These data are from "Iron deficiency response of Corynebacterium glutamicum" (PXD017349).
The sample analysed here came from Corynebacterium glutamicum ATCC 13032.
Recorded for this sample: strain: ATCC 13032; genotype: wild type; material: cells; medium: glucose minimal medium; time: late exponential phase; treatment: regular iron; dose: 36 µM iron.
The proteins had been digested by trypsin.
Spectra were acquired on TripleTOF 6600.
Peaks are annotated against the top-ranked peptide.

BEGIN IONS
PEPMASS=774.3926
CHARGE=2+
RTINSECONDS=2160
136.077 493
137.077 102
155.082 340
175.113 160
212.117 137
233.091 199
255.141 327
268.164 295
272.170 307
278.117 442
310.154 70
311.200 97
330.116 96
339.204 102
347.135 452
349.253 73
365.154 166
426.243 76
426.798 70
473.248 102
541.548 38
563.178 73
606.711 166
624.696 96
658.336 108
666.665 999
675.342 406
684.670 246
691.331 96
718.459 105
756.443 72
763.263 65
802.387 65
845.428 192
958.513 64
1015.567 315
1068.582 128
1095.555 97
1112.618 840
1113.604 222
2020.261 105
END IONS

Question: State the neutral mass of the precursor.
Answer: The calculation (m/z − 1.00728) × 2 returns 1546.771 Da.

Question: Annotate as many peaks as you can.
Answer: 1112.618 y11; 136.077 imm Y; 347.135 b3-18; 278.117 b2; 675.342 y6; 155.082 PG internal; 255.141 y2-17; 1015.567 y10; 272.170 y2; 339.204 APGL internal; 473.248 y4; 958.513 y9

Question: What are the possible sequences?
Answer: YNSAPGLAVTTSNPR
Probability: 99%

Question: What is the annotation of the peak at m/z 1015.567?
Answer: You are looking at y10 at m/z 1015.567, which corresponds to the last 10 residues (GLAVTTSNPR), charge 1+.